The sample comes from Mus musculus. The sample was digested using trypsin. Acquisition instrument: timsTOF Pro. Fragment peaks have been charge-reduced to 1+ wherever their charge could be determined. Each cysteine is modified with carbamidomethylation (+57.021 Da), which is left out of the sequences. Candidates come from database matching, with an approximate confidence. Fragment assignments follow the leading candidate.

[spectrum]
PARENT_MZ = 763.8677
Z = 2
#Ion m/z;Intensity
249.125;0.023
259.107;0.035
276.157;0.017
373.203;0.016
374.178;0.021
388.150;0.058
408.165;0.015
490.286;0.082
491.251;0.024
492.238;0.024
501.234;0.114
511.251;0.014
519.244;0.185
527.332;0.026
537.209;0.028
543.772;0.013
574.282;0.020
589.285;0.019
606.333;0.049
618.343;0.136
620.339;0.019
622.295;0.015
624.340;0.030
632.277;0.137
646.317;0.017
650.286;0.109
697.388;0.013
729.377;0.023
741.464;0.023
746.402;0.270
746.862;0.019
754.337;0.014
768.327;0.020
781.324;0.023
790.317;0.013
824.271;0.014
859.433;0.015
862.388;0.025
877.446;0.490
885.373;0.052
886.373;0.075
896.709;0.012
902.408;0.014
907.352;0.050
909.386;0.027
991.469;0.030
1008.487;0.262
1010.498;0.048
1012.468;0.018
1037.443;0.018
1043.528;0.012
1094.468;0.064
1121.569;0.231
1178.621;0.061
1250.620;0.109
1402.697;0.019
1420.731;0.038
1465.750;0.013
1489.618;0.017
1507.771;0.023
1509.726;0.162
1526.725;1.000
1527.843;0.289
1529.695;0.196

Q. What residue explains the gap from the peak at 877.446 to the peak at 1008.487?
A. Here the gap is 131.041, a match for methionine (M) with its residue mass of 131.040.

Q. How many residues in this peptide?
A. It contains 11 residues.

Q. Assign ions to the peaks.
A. 276.157 -> y2, 490.286 -> y3, 618.343 -> y4, 746.402 -> y5, 877.446 -> y6, 1008.487 -> y7, 1121.569 -> y8, 1250.620 -> y9, 519.244 -> b4, 650.286 -> b5, 781.324 -> b6, 909.386 -> b7, 1037.443 -> b8, 729.377 -> y5-NH3, 859.433 -> y6-H2O, 991.469 -> y7-NH3, 259.107 -> b2-H2O, 388.150 -> b3-H2O, 501.234 -> b4-H2O, 632.277 -> b5-H2O, 249.125 -> a2, 491.251 -> a4, 1526.725 -> prec

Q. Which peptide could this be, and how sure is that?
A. EFELMMQQK[+86.0368]EK - 90%

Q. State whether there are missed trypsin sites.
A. No missed cleavages.

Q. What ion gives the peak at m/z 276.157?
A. mz=276.157; ion=y2; description=the last 2 residues (EK), charge 1+

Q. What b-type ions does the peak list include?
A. b4, b5, b6, b7 and b8.

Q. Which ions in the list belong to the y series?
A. y2, y3, y4, y5, y6, y7, y8 and y9.